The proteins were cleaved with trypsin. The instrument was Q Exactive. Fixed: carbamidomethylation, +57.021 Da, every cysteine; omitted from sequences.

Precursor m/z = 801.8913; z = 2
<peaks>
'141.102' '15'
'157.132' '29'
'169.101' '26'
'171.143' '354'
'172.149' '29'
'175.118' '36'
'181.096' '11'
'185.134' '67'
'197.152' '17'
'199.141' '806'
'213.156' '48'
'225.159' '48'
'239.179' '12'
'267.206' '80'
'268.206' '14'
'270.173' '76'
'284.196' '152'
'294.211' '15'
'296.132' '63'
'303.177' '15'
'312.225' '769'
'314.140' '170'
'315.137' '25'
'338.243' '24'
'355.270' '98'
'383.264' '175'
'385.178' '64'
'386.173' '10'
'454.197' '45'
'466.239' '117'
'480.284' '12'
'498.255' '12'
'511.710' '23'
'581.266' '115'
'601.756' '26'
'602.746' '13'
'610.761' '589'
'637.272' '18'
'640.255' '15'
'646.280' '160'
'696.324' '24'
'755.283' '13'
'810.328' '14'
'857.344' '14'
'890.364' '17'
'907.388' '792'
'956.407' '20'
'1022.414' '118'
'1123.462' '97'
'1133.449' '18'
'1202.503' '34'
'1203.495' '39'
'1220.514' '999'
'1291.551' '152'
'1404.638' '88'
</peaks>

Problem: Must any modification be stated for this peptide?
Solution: Nope.

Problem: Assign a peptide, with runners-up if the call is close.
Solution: VVLAPTDPNDDYQR (0.99)

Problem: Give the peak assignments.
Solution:
y1 175.118
b2 199.141
int VLA 284.196
y2 303.177
b3 312.225
a4 355.270
b4 383.264
y7(2+) 454.197
y3 466.239
y8(2+) 511.710
y4 581.266
y10-H2O(2+) 601.756
y10(2+) 610.761
y11-H2O(2+) 637.272
int PTDPND 640.255
y11(2+) 646.280
y6 810.328
y7-NH3 890.364
y7 907.388
y8 1022.414
y9 1123.462
y10-H2O 1202.503
y10-NH3 1203.495
y10 1220.514
y11 1291.551
y12 1404.638

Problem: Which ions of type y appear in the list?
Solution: y1, y2, y3, y4, y6, y7, y8, y9, y10, y11 and y12.

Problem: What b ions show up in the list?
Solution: b2, b3 and b4.

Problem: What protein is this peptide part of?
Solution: Uncharacterized protein (A0A804LB46, Musa acuminata), residues 215 to 228.

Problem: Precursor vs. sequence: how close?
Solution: Expected m/z 801.8916; deviation -0.3 ppm.